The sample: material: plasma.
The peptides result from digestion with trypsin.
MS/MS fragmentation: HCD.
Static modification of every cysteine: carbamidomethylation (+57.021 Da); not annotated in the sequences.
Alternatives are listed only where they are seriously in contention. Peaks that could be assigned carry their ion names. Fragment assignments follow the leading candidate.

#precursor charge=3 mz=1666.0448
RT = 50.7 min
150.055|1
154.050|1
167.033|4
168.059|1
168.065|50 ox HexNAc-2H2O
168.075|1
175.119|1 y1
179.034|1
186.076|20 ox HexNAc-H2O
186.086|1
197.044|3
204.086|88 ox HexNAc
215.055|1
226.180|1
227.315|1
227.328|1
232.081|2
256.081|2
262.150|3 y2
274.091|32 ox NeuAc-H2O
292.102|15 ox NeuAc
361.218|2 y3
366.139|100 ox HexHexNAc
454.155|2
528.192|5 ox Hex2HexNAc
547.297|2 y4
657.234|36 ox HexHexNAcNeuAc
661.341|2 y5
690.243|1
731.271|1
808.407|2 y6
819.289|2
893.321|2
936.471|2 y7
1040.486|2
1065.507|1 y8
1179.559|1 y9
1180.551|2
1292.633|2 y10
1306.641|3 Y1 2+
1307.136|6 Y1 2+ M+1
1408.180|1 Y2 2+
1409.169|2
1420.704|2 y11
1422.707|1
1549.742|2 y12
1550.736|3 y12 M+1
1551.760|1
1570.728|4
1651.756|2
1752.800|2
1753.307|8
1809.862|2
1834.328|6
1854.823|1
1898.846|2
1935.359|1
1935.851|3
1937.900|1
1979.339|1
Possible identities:
#1 MLNTSSLLEQLNEQFNWVSR, glycosylated (about 2587 Da of glycan, composition uncertain) (prob. 0.90)
Measured neutral mass: 4995.113 Da